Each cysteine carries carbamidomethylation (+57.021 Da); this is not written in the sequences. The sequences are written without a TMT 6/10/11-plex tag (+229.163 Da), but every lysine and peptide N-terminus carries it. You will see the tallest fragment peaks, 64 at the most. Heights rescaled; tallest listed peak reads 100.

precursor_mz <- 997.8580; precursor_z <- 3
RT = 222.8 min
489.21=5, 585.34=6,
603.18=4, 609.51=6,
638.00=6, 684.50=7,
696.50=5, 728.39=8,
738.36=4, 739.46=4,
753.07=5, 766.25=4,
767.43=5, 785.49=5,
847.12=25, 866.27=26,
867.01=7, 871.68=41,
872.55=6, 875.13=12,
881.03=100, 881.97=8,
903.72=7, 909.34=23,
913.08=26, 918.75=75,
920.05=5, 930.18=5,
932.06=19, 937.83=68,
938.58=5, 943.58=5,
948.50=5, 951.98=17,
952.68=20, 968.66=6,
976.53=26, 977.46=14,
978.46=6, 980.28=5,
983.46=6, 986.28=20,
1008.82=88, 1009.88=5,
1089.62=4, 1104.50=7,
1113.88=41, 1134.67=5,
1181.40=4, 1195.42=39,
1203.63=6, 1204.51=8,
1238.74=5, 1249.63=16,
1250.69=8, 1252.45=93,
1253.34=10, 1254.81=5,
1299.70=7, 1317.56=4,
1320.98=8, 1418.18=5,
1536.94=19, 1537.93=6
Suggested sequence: ELLVTYGEDTADRPLLPIYNHLGY
Assignment confidence: 0.99
PTMs: only the fixed ones; Elemental formula: C135[13C]4H212N31[15N]O41; Monoisotopic mass: 2990.5592 Da; Error: -2.4 ppm; Intensity explained: 70%; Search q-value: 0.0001; Protein: Cytochrome P450 2D26 (Cyp2d26, P10634); Residues: 92-115; Species: Rattus norvegicus; Specificity: one end was not made by the enzyme; Residues whose order the peaks leave open: E1-V4, G7-E8, T10-D12, P14-L15, P17-I18
Peak assignments:
  489.21 y4
  603.18 y5
  684.50 b4
  728.39 y12^2
  766.25 y6
  767.43 b5-H2O
  785.49 b5
  847.12 b13^2
  871.68 y15^2
  881.03 b21^3
  918.75 b22^3
  937.83 b23^3
  948.50 b6
  951.98 b15^2
  976.53 y8
  977.46 y8 isotope
  1008.82 b16^2
  1089.62 y9
  1113.88 b18^2
  1134.67 b8
  1195.42 b19^2
  1249.63 b9
  1250.69 b9 isotope
  1252.45 b20^2
  1299.70 y11
  1320.98 b21^2
  1536.94 b12
  1537.93 b12 isotope

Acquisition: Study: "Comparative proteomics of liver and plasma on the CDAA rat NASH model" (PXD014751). The sample was obtained from Rattus norvegicus. Experimental condition: strain: Han Wistar (RjHan:WI); time: 12 weeks on diet; diet: CDAA and CSAA animals mixed in one TMT plex. enzyme=trypsin. Fragmentation: CID; instrument: Orbitrap Fusion Lumos. Fragment tolerance: 0.5 m/z.